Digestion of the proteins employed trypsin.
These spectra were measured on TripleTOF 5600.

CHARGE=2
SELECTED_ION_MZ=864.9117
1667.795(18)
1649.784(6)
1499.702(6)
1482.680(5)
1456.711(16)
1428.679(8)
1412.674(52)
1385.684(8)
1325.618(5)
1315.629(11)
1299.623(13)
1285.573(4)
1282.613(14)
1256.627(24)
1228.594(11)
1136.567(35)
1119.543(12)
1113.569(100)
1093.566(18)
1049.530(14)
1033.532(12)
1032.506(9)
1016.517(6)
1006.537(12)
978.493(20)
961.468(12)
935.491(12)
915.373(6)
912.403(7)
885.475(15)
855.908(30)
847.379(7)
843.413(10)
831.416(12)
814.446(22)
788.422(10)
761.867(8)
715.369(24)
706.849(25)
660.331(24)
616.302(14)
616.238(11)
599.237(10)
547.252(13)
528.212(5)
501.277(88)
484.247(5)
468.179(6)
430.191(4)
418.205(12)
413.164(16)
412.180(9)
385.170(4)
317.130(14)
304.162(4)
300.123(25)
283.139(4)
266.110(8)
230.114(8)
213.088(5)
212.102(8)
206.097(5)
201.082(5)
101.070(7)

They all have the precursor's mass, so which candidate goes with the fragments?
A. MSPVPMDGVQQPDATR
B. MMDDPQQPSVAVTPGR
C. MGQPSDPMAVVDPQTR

Option C. Matched fragment ions of the b and y series: 0 for A, 0 for B and 14 for C.

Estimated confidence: good
Fragment matches: imm Q at 101.070; QT-H2O internal at 212.102; DP internal at 213.088; QT internal at 230.114; GQP internal at 283.139; b3+ at 317.130; y4-NH3+ at 484.247; y4+ at 501.277; PSDPM internal at 528.212; b6+ at 616.238; y5+ at 616.302; y13++ at 706.849; y6+ at 715.369; y14-H2O++ at 761.867; y7+ at 814.446; precursor-H2O++ at 855.908; y8+ at 885.475; b9+ at 915.373; y9+ at 1016.517; y10+ at 1113.569; y11+ at 1228.594; y12+ at 1315.629; y13+ at 1412.674